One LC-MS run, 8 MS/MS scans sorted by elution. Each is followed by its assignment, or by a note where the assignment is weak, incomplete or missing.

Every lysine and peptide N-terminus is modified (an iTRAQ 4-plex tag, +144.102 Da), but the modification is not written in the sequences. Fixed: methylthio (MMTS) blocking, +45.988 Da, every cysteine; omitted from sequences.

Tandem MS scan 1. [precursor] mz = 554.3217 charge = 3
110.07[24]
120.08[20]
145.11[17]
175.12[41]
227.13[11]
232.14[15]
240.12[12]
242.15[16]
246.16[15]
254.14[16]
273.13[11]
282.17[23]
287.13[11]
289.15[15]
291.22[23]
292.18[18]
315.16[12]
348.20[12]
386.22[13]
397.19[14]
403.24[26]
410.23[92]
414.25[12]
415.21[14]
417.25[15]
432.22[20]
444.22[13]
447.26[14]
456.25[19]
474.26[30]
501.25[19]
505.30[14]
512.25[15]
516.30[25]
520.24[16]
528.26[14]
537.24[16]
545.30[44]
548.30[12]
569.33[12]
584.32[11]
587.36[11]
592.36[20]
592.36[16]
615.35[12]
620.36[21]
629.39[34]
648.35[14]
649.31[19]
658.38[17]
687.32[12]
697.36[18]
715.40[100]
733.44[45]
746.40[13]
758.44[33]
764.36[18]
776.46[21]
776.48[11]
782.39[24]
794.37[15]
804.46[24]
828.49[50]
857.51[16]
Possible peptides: {"KTTGGAVELLLDR": 0.90}
Modified residues: only the fixed ones | Backbone bonds with an ion: 7 of 12
Fragment matches:
110.07[24] n/a
120.08[20] n/a
145.11[17] whole tag
175.12[41] y1
227.13[11] n/a
232.14[15] n/a
240.12[12] n/a
242.15[16] n/a
246.16[15] n/a
254.14[16] n/a
273.13[11] n/a
282.17[23] n/a
287.13[11] n/a
289.15[15] n/a
291.22[23] n/a
292.18[18] n/a
315.16[12] n/a
348.20[12] y10 3+
386.22[13] n/a
397.19[14] n/a
403.24[26] n/a
410.23[92] n/a
414.25[12] n/a
415.21[14] n/a
417.25[15] n/a
432.22[20] n/a
444.22[13] n/a
447.26[14] n/a
456.25[19] n/a
474.26[30] n/a
501.25[19] n/a
505.30[14] n/a
512.25[15] n/a
516.30[25] y4
520.24[16] n/a
528.26[14] n/a
537.24[16] n/a
545.30[44] n/a
548.30[12] n/a
569.33[12] n/a
584.32[11] n/a
587.36[11] n/a
592.36[20] n/a
592.36[16] n/a
615.35[12] n/a
620.36[21] n/a
629.39[34] y5
648.35[14] n/a
649.31[19] n/a
658.38[17] n/a
687.32[12] n/a
697.36[18] n/a
715.40[100] n/a
733.44[45] b5
746.40[13] n/a
758.44[33] y6
764.36[18] n/a
776.46[21] n/a
776.48[11] n/a
782.39[24] n/a
794.37[15] n/a
804.46[24] n/a
828.49[50] n/a
857.51[16] y7

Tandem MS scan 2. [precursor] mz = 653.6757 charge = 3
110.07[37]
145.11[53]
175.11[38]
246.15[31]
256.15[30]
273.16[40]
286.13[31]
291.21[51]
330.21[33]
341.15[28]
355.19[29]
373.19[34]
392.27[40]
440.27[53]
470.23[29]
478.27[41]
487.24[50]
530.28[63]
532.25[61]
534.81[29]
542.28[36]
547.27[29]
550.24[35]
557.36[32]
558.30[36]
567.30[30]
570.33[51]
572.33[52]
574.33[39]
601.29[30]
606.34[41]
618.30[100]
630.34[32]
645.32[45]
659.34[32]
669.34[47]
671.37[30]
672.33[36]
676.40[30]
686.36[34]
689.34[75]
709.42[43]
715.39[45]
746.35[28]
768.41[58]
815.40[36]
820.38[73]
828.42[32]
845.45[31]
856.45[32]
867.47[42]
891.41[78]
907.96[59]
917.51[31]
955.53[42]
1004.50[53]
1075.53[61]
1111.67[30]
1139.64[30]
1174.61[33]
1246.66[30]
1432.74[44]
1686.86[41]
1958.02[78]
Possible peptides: {"QAADRVVALAMAGGPTMR": 0.99}
Modified residues: only the fixed ones | Backbone bonds with an ion: 10 of 17
Fragment matches:
110.07[37] n/a
145.11[53] whole tag
175.11[38] n/a
246.15[31] n/a
256.15[30] n/a
273.16[40] b1
286.13[31] n/a
291.21[51] n/a
330.21[33] n/a
341.15[28] n/a
355.19[29] n/a
373.19[34] n/a
392.27[40] n/a
440.27[53] n/a
470.23[29] n/a
478.27[41] b8 2+
487.24[50] y4-NH3
530.28[63] n/a
532.25[61] n/a
534.81[29] b9 2+
542.28[36] n/a
547.27[29] n/a
550.24[35] n/a
557.36[32] n/a
558.30[36] n/a
567.30[30] n/a
570.33[51] b10 2+
572.33[52] n/a
574.33[39] n/a
601.29[30] n/a
606.34[41] n/a
618.30[100] y6
630.34[32] n/a
645.32[45] n/a
659.34[32] n/a
669.34[47] b5-NH3
671.37[30] b12 2+
672.33[36] n/a
676.40[30] n/a
686.36[34] b5
689.34[75] y7
709.42[43] n/a
715.39[45] y14 2+
746.35[28] n/a
768.41[58] b6-NH3
815.40[36] n/a
820.38[73] y8
828.42[32] n/a
845.45[31] n/a
856.45[32] n/a
867.47[42] b7-NH3
891.41[78] y9
907.96[59] n/a
917.51[31] n/a
955.53[42] b8
1004.50[53] y10
1075.53[61] y11
1111.67[30] a10
1139.64[30] b10
1174.61[33] y12
1246.66[30] n/a
1432.74[44] n/a
1686.86[41] y17
1958.02[78] n/a

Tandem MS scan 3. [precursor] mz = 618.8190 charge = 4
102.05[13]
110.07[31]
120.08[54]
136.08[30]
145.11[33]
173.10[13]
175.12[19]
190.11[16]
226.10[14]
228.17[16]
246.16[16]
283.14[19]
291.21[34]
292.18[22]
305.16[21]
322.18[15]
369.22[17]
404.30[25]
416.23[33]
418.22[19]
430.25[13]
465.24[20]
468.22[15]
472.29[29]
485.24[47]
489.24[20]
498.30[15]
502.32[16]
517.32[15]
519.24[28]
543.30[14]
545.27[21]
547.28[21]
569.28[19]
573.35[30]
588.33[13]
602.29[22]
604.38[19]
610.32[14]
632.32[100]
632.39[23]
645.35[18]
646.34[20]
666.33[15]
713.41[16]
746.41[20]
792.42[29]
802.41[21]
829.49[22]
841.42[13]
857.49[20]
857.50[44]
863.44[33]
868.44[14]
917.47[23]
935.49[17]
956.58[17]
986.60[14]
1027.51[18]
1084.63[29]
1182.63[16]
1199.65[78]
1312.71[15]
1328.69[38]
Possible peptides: {"TNKPQVQDEVENGLFYFR": 0.99}
Modified residues: only the fixed ones | Backbone bonds with an ion: 11 of 17
Fragment matches:
102.05[13] Imm-E
110.07[31] n/a
120.08[54] Imm-F
136.08[30] Imm-Y
145.11[33] whole tag
173.10[13] n/a
175.12[19] y1
190.11[16] n/a
226.10[14] n/a
228.17[16] n/a
246.16[16] b1
283.14[19] n/a
291.21[34] n/a
292.18[22] n/a
305.16[21] y2-NH3
322.18[15] n/a
369.22[17] n/a
404.30[25] n/a
416.23[33] n/a
418.22[19] n/a
430.25[13] n/a
465.24[20] n/a
468.22[15] y3-NH3
472.29[29] n/a
485.24[47] y3
489.24[20] n/a
498.30[15] n/a
502.32[16] n/a
517.32[15] n/a
519.24[28] n/a
543.30[14] n/a
545.27[21] n/a
547.28[21] n/a
569.28[19] n/a
573.35[30] n/a
588.33[13] n/a
602.29[22] n/a
604.38[19] n/a
610.32[14] n/a
632.32[100] y4
632.39[23] b3
645.35[18] n/a
646.34[20] n/a
666.33[15] n/a
713.41[16] n/a
746.41[20] n/a
792.42[29] n/a
802.41[21] y6
829.49[22] n/a
841.42[13] n/a
857.49[20] n/a
857.50[44] b5
863.44[33] n/a
868.44[14] n/a
917.47[23] n/a
935.49[17] n/a
956.58[17] b6
986.60[14] n/a
1027.51[18] y8-H2O
1084.63[29] b7
1182.63[16] b8-NH3
1199.65[78] b8
1312.71[15] n/a
1328.69[38] b9

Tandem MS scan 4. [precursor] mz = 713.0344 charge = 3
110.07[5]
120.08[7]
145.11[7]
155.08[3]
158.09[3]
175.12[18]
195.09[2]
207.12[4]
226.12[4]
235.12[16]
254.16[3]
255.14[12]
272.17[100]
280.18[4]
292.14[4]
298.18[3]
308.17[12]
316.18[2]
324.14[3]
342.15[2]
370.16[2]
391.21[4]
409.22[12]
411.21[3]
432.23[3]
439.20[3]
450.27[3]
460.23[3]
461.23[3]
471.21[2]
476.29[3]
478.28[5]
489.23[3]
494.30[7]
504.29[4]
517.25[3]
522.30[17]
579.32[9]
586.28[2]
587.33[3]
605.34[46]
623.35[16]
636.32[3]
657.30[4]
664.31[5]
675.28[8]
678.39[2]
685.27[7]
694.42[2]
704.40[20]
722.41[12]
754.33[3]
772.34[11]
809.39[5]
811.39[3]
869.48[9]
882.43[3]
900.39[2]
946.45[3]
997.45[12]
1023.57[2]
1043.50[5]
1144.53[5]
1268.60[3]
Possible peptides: {"YTLTVFPGAPHGFFADPR": 0.99}
Modified residues: only the fixed ones | Backbone bonds with an ion: 13 of 17
Fragment matches:
110.07[5] Imm-H
120.08[7] Imm-F
145.11[7] whole tag
155.08[3] int(PG)
158.09[3] y1-NH3
175.12[18] y1
195.09[2] n/a
207.12[4] int(PH-CO)
226.12[4] int(PGA)
235.12[16] int(PH)
254.16[3] y2-H2O
255.14[12] y2-NH3
272.17[100] y2
280.18[4] a1
292.14[4] int(PHG)
298.18[3] n/a
308.17[12] b1
316.18[2] n/a
324.14[3] n/a
342.15[2] int(HGF)
370.16[2] n/a
391.21[4] b2-H2O
409.22[12] b2
411.21[3] n/a
432.23[3] n/a
439.20[3] int(PHGF)
450.27[3] n/a
460.23[3] int(PGAPH)
461.23[3] n/a
471.21[2] n/a
476.29[3] n/a
478.28[5] n/a
489.23[3] n/a
494.30[7] a3
504.29[4] b3-H2O
517.25[3] int(PGAPHG)
522.30[17] b3
579.32[9] n/a
586.28[2] y11 2+
587.33[3] n/a
605.34[46] b4-H2O
623.35[16] b4
636.32[3] n/a
657.30[4] n/a
664.31[5] n/a
675.28[8] n/a
678.39[2] n/a
685.27[7] n/a
694.42[2] a5
704.40[20] b5-H2O
722.41[12] b5
754.33[3] n/a
772.34[11] n/a
809.39[5] y7
811.39[3] n/a
869.48[9] b6
882.43[3] n/a
900.39[2] n/a
946.45[3] y8
997.45[12] n/a
1023.57[2] b8
1043.50[5] y9
1144.53[5] n/a
1268.60[3] y12

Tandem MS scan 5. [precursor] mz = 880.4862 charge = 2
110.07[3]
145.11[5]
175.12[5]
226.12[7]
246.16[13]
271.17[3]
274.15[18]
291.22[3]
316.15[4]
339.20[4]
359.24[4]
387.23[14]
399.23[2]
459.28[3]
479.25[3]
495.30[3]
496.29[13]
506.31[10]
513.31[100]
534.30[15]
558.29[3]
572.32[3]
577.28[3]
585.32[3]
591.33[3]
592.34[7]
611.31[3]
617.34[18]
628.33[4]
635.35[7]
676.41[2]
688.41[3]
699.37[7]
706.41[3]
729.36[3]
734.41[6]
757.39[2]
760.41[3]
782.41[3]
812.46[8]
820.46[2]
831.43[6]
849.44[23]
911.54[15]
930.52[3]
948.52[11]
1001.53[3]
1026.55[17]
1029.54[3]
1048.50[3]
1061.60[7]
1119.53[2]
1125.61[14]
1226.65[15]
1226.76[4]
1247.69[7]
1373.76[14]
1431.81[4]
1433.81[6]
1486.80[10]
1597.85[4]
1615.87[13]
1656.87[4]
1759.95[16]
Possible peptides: {"ELFTVDVLADPQIR": 0.99}
Modified residues: only the fixed ones | Backbone bonds with an ion: 11 of 13
Fragment matches:
110.07[3] n/a
145.11[5] whole tag
175.12[5] y1
226.12[7] int(PQ)
246.16[13] a1
271.17[3] n/a
274.15[18] b1
291.22[3] n/a
316.15[4] int(TVD)
339.20[4] n/a
359.24[4] a2
387.23[14] b2
399.23[2] y3-NH3
459.28[3] n/a
479.25[3] n/a
495.30[3] n/a
496.29[13] y4-NH3
506.31[10] a3
513.31[100] y4
534.30[15] b3
558.29[3] n/a
572.32[3] n/a
577.28[3] n/a
585.32[3] n/a
591.33[3] n/a
592.34[7] n/a
611.31[3] y5-NH3
617.34[18] b4-H2O
628.33[4] y5
635.35[7] b4
676.41[2] n/a
688.41[3] n/a
699.37[7] y6
706.41[3] n/a
729.36[3] n/a
734.41[6] b5
757.39[2] n/a
760.41[3] n/a
782.41[3] n/a
812.46[8] y7
820.46[2] n/a
831.43[6] b6-H2O
849.44[23] b6
911.54[15] y8
930.52[3] b7-H2O
948.52[11] b7
1001.53[3] n/a
1026.55[17] y9
1029.54[3] n/a
1048.50[3] n/a
1061.60[7] b8
1119.53[2] n/a
1125.61[14] y10
1226.65[15] y11
1226.76[4] n/a
1247.69[7] b10
1373.76[14] y12
1431.81[4] n/a
1433.81[6] n/a
1486.80[10] y13
1597.85[4] n/a
1615.87[13] n/a
1656.87[4] n/a
1759.95[16] n/a

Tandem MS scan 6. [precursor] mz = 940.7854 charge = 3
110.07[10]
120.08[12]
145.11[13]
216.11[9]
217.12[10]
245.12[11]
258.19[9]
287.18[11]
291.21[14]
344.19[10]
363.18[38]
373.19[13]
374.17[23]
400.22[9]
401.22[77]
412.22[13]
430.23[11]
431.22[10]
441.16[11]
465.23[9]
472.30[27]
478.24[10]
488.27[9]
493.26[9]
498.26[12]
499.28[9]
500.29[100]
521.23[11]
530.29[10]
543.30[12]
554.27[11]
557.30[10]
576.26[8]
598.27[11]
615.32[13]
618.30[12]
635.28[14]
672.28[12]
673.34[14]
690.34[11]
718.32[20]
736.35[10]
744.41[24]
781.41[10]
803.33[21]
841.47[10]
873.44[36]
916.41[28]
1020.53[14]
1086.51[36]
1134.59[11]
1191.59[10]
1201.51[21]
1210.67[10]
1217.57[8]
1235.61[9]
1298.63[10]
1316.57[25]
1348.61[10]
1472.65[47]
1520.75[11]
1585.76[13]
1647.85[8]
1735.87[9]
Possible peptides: {"AAGGVPFEFNTIGVDDGIIMGHDGMR": 0.99}
Modified residues: only the fixed ones | Backbone bonds with an ion: 15 of 25
Fragment matches:
110.07[10] Imm-H
120.08[12] Imm-F
145.11[13] n/a
216.11[9] n/a
217.12[10] n/a
245.12[11] n/a
258.19[9] n/a
287.18[11] b2
291.21[14] n/a
344.19[10] int(VPF)
363.18[38] y3
373.19[13] n/a
374.17[23] int(PFE)
400.22[9] n/a
401.22[77] b4
412.22[13] n/a
430.23[11] n/a
431.22[10] n/a
441.16[11] n/a
465.23[9] n/a
472.30[27] a5
478.24[10] n/a
488.27[9] n/a
493.26[9] n/a
498.26[12] n/a
499.28[9] n/a
500.29[100] b5
521.23[11] int(PFEF)
530.29[10] n/a
543.30[12] n/a
554.27[11] n/a
557.30[10] n/a
576.26[8] n/a
598.27[11] n/a
615.32[13] n/a
618.30[12] n/a
635.28[14] int(PFEFN)
672.28[12] y6
673.34[14] n/a
690.34[11] n/a
718.32[20] n/a
736.35[10] n/a
744.41[24] b7
781.41[10] n/a
803.33[21] y7
841.47[10] n/a
873.44[36] b8
916.41[28] y8
1020.53[14] b9
1086.51[36] y10
1134.59[11] n/a
1191.59[10] n/a
1201.51[21] y11
1210.67[10] n/a
1217.57[8] b11-H2O
1235.61[9] b11
1298.63[10] n/a
1316.57[25] y12
1348.61[10] n/a
1472.65[47] y14
1520.75[11] n/a
1585.76[13] y15
1647.85[8] n/a
1735.87[9] n/a

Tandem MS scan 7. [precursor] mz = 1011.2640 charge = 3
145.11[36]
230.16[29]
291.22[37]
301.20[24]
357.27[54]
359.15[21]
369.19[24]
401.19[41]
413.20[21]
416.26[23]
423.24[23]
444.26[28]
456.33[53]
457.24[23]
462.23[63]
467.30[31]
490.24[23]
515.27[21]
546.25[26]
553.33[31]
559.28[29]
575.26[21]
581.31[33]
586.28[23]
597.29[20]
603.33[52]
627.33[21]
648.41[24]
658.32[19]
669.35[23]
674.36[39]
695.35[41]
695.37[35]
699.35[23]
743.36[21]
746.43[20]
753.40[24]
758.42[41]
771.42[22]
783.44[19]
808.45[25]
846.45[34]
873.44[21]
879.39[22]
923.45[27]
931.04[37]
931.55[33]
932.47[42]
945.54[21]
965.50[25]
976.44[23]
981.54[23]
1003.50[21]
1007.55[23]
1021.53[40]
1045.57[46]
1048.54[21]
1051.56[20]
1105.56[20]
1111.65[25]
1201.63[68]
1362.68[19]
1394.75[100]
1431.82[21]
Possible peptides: {"VLVPTQYILPPKPWTGIIINVPER": 0.60}
Fragment matches:
145.11[36] whole tag
230.16[29] n/a
291.22[37] n/a
301.20[24] n/a
357.27[54] b2
359.15[21] n/a
369.19[24] n/a
401.19[41] n/a
413.20[21] n/a
416.26[23] n/a
423.24[23] n/a
444.26[28] n/a
456.33[53] b3
457.24[23] n/a
462.23[63] n/a
467.30[31] n/a
490.24[23] n/a
515.27[21] n/a
546.25[26] n/a
553.33[31] n/a
559.28[29] n/a
575.26[21] n/a
581.31[33] n/a
586.28[23] n/a
597.29[20] y5-NH3
603.33[52] n/a
627.33[21] n/a
648.41[24] n/a
658.32[19] n/a
669.35[23] n/a
674.36[39] n/a
695.35[41] n/a
695.37[35] n/a
699.35[23] n/a
743.36[21] n/a
746.43[20] n/a
753.40[24] n/a
758.42[41] n/a
771.42[22] n/a
783.44[19] n/a
808.45[25] n/a
846.45[34] n/a
873.44[21] n/a
879.39[22] n/a
923.45[27] n/a
931.04[37] y15 2+
931.55[33] n/a
932.47[42] n/a
945.54[21] b7
965.50[25] n/a
976.44[23] n/a
981.54[23] n/a
1003.50[21] n/a
1007.55[23] n/a
1021.53[40] n/a
1045.57[46] n/a
1048.54[21] n/a
1051.56[20] n/a
1105.56[20] n/a
1111.65[25] y10
1201.63[68] n/a
1362.68[19] n/a
1394.75[100] n/a
1431.82[21] n/a

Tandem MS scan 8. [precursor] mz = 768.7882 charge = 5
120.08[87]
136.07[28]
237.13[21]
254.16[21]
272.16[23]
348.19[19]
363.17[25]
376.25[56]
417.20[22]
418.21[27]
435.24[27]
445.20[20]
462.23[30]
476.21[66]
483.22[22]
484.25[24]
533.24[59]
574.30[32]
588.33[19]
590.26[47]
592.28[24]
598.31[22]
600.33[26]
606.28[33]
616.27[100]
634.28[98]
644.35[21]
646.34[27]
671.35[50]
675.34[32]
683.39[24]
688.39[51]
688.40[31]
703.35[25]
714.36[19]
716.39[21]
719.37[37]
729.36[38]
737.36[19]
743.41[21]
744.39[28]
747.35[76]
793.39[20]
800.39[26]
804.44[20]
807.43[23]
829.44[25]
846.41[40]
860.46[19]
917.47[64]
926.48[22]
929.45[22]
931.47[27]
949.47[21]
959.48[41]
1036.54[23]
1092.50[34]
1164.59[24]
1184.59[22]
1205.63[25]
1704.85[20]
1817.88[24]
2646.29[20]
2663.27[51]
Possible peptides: {"DTDGTLLGFIGADFALRDLPQAGEIYEEPRYPR": 0.90}
Modified residues: only the fixed ones | Backbone bonds with an ion: 10 of 32
Fragment matches:
120.08[87] Imm-F
136.07[28] Imm-Y
237.13[21] n/a
254.16[21] n/a
272.16[23] n/a
348.19[19] n/a
363.17[25] n/a
376.25[56] n/a
417.20[22] n/a
418.21[27] y3-NH3
435.24[27] y3
445.20[20] n/a
462.23[30] n/a
476.21[66] b3
483.22[22] int(PQAGE)
484.25[24] n/a
533.24[59] b4
574.30[32] y4-NH3
588.33[19] n/a
590.26[47] n/a
592.28[24] n/a
598.31[22] n/a
600.33[26] n/a
606.28[33] a5
616.27[100] b5-H2O
634.28[98] b5
644.35[21] n/a
646.34[27] n/a
671.35[50] y5-NH3
675.34[32] n/a
683.39[24] n/a
688.39[51] y5
688.40[31] n/a
703.35[25] n/a
714.36[19] n/a
716.39[21] n/a
719.37[37] a6
729.36[38] b6-H2O
737.36[19] n/a
743.41[21] n/a
744.39[28] n/a
747.35[76] b6
793.39[20] n/a
800.39[26] y6-NH3
804.44[20] n/a
807.43[23] n/a
829.44[25] n/a
846.41[40] n/a
860.46[19] b7
917.47[64] b8
926.48[22] n/a
929.45[22] y7-NH3
931.47[27] n/a
949.47[21] n/a
959.48[41] n/a
1036.54[23] n/a
1092.50[34] y8-NH3
1164.59[24] n/a
1184.59[22] n/a
1205.63[25] n/a
1704.85[20] y14
1817.88[24] n/a
2646.29[20] y23-NH3
2663.27[51] y23

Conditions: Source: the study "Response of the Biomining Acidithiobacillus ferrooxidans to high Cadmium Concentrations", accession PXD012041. The sample material stems from Acidithiobacillus ferrooxidans ATCC 53993. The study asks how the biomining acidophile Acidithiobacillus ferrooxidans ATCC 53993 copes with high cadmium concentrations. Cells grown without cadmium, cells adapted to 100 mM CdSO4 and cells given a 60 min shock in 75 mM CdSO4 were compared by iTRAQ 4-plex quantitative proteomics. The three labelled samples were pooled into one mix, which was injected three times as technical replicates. Sample conditions: strain: ATCC 53993; material: cells; itraq mix: control (114), adapted to 100 mM CdSO4 (115), 60 min shock in 75 mM CdSO4 (116). Proteins were digested with trypsin. The instrument used was TripleTOF 5600.